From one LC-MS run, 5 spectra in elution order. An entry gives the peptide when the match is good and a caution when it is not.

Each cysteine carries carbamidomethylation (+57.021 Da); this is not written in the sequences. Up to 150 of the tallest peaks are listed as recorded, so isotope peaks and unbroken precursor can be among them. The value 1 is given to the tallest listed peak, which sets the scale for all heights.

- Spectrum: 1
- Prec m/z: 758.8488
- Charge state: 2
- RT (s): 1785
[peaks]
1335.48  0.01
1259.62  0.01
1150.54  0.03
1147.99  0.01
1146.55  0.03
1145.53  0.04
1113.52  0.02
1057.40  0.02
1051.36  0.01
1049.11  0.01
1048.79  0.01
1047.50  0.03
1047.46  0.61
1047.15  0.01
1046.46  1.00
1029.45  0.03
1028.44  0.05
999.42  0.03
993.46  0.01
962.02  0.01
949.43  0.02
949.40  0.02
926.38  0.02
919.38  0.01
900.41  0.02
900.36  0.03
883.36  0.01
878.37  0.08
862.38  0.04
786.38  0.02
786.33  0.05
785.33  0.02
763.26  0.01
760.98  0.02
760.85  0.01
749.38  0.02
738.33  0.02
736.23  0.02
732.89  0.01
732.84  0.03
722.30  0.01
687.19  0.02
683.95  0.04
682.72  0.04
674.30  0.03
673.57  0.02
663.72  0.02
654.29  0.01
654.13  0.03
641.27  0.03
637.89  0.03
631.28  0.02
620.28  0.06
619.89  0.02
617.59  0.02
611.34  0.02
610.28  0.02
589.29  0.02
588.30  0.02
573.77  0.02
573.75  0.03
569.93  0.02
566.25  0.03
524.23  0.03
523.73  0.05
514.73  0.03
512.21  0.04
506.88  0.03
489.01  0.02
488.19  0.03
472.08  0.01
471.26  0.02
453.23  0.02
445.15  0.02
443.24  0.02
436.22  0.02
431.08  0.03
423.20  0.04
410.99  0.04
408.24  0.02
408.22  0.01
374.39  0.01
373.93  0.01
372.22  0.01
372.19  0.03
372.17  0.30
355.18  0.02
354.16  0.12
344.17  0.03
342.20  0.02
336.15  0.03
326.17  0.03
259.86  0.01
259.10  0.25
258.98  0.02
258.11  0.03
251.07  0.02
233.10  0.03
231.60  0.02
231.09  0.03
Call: EELVPAEETEQDK - 0.99
Modified residues: none; Elemental formula: C63H101N15O28; Matched intensity: 55%; Backbone bonds with an ion: 5 of 12
Explained peaks:
| m/z | ion |
|---|---|
| 620.28 | y5 |
| 878.37 | y7 |
| 949.40 | y8 |
| 1046.46 | y9 |
| 523.73 | y9^2+ |
| 1145.53 | y10 |
| 372.17 | b3 |
| 372.19 | y3-H2O |
| 1028.44 | y9-H2O |
| 514.73 | y9-H2O^2+ |
| 354.16 | b3-H2O |
| 453.23 | b4-H2O |
| 342.20 | internal ELV |
| 524.23 | y9^2+ M+1 |
| 1029.45 | y9-H2O M+1 |
| 1047.46 | y9 M+1 |

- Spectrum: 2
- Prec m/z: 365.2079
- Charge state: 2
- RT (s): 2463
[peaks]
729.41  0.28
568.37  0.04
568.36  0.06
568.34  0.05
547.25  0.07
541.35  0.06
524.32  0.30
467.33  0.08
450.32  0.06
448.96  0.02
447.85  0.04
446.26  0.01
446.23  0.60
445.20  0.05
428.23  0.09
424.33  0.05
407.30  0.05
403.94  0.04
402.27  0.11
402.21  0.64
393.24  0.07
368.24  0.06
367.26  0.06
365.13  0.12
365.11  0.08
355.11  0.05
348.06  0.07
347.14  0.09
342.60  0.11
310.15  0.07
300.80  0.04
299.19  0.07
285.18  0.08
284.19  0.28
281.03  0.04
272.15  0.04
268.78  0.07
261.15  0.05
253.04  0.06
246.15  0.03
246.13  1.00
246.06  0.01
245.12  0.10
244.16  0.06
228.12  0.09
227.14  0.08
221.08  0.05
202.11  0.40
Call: GVFAAHK - 0.45
Explained peaks:
| m/z | ion |
|---|---|
| 446.23 | b5 |
| 428.23 | b5-H2O |

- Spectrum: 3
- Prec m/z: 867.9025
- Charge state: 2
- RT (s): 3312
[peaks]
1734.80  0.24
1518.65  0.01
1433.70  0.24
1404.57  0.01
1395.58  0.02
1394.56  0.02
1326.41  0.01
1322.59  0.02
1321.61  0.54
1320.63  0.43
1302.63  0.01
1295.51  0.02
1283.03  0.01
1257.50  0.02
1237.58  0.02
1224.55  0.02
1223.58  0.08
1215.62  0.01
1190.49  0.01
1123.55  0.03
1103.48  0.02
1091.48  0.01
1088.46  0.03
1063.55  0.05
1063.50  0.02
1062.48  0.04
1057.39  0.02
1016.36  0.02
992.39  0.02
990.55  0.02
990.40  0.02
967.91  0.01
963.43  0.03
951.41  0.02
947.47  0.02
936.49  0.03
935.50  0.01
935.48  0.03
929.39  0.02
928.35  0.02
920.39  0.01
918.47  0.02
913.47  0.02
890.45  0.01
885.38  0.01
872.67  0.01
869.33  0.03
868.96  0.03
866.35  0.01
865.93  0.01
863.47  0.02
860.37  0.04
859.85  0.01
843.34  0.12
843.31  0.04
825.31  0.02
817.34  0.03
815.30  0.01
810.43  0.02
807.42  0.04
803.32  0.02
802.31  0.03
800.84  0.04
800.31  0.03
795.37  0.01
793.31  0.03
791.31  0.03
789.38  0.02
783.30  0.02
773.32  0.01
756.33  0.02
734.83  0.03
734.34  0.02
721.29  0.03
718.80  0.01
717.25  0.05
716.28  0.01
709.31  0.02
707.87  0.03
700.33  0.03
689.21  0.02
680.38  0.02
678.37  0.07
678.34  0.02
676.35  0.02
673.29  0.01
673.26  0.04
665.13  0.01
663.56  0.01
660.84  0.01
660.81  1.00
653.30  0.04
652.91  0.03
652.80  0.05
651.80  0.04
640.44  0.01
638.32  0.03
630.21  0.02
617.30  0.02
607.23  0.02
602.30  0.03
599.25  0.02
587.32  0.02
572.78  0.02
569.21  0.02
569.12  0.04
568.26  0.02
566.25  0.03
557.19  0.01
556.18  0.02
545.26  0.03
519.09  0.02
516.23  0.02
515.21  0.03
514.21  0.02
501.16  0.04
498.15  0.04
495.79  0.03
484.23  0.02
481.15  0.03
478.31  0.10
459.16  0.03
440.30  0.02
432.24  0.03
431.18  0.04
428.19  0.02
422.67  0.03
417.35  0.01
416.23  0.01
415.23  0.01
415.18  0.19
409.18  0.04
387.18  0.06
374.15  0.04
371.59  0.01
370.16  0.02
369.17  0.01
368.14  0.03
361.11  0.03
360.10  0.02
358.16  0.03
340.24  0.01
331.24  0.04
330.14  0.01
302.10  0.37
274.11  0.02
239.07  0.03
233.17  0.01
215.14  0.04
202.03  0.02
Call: GDELPCQQEEAFLAK - 0.99
Modified residues: only the fixed ones; Elemental formula: C74H115N19O27S; Matched intensity: 48%; Backbone bonds with an ion: 9 of 14
Explained peaks:
| m/z | ion |
|---|---|
| 331.24 | y3 |
| 478.31 | y4 |
| 678.37 | y6 |
| 807.42 | y7 |
| 935.48 | y8 |
| 1063.55 | y9 |
| 1223.58 | y10 |
| 1320.63 | y11 |
| 660.81 | y11^2+ |
| 1433.70 | y12 |
| 302.10 | b3 |
| 415.18 | b4 |
| 800.31 | b7 |
| 1257.50 | b11 |
| 1404.57 | b12 |
| 918.47 | y8-NH3 |
| 1302.63 | y11-H2O |
| 651.80 | y11-H2O^2+ |
| 783.30 | b7-NH3 |
| 274.11 | a3 |
| 1734.80 | parent |
| 515.21 | internal QQEE |
| 936.49 | y8 M+1 |

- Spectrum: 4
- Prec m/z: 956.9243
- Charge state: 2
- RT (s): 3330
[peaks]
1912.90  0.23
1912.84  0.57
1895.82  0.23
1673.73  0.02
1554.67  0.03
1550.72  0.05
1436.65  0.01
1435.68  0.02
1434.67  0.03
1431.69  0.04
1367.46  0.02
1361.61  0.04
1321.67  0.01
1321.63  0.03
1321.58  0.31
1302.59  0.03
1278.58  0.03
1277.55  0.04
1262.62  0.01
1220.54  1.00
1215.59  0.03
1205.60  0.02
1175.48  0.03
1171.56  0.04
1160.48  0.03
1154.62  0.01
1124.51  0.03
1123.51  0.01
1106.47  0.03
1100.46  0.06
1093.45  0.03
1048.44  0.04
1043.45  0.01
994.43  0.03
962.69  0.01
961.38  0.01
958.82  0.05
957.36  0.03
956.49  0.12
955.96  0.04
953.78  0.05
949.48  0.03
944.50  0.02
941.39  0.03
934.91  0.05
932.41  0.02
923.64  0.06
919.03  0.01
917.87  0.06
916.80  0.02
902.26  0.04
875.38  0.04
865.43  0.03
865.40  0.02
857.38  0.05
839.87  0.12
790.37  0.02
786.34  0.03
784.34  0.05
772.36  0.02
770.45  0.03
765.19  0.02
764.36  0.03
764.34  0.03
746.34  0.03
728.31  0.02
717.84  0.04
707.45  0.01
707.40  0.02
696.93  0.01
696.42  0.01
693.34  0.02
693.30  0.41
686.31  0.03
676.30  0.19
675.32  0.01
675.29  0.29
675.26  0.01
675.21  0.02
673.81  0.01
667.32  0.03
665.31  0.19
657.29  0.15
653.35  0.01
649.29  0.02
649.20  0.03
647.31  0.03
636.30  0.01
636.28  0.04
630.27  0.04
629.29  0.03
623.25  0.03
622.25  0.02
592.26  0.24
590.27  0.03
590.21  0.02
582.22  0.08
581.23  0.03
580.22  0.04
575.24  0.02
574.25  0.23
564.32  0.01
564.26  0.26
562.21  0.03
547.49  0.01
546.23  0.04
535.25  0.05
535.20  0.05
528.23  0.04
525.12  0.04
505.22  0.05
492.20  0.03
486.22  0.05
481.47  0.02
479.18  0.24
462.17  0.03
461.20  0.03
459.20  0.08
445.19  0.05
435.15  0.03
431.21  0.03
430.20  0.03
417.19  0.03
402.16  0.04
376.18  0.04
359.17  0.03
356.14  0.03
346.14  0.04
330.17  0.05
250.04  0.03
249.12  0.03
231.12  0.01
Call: FSEDLTPEETQTSWDK - 0.99
Modified residues: none; Elemental formula: C83H121N19O33; Matched intensity: 57%; Backbone bonds with an ion: 10 of 15
Explained peaks:
| m/z | ion |
|---|---|
| 535.25 | y4 |
| 636.30 | y5 |
| 764.36 | y6 |
| 865.40 | y7 |
| 994.43 | y8 |
| 1123.51 | y9 |
| 1220.54 | y10 |
| 1321.58 | y11 |
| 1434.67 | y12 |
| 717.84 | y12^2+ |
| 839.87 | y14^2+ |
| 479.18 | b4 |
| 592.26 | b5 |
| 693.30 | b6 |
| 790.37 | b7 |
| 1048.44 | b9 |
| 1277.55 | b11 |
| 430.20 | y3-H2O |
| 746.34 | y6-H2O |
| 1106.47 | y9-NH3 |
| 346.14 | b3-H2O |
| 574.25 | b5-H2O |
| 675.29 | b6-H2O |
| 772.36 | b7-H2O |
| 564.26 | a5 |
| 665.31 | a6 |
| 1912.84 | parent |
| 330.17 | internal DLT |
| 356.14 | internal PEE |
| 445.19 | internal SEDL |
| 459.20 | internal EDLT |
| 676.30 | b6-H2O M+1 |

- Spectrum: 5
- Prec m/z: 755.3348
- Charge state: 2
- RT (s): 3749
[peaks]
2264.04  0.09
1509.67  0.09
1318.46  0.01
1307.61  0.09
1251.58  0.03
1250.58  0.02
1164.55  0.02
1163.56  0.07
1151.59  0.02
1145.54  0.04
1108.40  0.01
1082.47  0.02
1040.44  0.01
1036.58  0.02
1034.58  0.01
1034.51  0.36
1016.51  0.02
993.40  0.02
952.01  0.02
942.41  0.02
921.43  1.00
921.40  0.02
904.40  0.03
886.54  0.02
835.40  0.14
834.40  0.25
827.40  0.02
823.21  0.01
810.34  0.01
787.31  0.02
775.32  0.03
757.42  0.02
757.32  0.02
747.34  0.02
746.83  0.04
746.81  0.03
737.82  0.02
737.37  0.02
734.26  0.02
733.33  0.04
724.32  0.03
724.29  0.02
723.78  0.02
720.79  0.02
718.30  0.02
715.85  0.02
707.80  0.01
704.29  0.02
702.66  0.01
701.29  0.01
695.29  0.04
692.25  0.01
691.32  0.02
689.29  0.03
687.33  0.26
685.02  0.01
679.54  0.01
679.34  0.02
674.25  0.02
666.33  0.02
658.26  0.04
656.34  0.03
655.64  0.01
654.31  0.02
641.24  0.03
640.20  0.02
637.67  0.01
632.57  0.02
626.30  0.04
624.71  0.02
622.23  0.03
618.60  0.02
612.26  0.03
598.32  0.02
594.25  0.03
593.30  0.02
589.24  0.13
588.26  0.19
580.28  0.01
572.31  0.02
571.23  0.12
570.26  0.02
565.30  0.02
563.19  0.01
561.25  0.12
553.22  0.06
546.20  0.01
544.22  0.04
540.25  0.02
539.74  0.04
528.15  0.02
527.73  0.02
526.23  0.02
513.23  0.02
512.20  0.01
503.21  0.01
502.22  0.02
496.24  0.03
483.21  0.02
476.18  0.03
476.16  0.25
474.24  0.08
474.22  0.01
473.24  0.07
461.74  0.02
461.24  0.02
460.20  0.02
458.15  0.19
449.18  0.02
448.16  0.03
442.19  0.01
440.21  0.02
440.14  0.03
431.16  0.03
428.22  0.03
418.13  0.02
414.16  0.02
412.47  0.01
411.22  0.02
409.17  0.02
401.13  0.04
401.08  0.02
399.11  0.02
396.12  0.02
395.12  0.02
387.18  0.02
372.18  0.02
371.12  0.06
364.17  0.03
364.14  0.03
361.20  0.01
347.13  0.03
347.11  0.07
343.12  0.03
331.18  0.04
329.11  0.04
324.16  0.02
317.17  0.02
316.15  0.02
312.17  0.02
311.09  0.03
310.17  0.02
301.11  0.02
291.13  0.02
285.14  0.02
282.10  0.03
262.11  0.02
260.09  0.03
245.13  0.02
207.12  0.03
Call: SDGSEISFVDYYK - 0.99
Modified residues: none; Elemental formula: C68H96N14O25; Matched intensity: 58%; Backbone bonds with an ion: 10 of 12
Explained peaks:
| m/z | ion |
|---|---|
| 310.17 | y2 |
| 473.24 | y3 |
| 588.26 | y4 |
| 687.33 | y5 |
| 834.40 | y6 |
| 921.43 | y7 |
| 1034.51 | y8 |
| 1163.56 | y9 |
| 1250.58 | y10 |
| 1307.61 | y11 |
| 654.31 | y11^2+ |
| 260.09 | b3 |
| 347.11 | b4 |
| 476.16 | b5 |
| 589.24 | b6 |
| 570.26 | y4-H2O |
| 1016.51 | y8-H2O |
| 1145.54 | y9-H2O |
| 329.11 | b4-H2O |
| 458.15 | b5-H2O |
| 571.23 | b6-H2O |
| 658.26 | b7-H2O |
| 904.40 | b9-H2O |
| 448.16 | a5 |
| 561.25 | a6 |
| 746.83 | parent-NH3^2+ |
| 1509.67 | parent |
| 387.18 | internal GSEI |
| 835.40 | y6 M+1 |
| 1251.58 | y10 M+1 |

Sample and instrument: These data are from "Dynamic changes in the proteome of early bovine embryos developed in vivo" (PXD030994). In terms of species, the sample is from Bos taurus. Experimental condition: strain: Holstein (donor dams); material: pooled embryos; setting: developed in vivo; time: 8-12 cell stage. Protease used: trypsin. Tandem mass spectra were obtained on timsTOF Pro.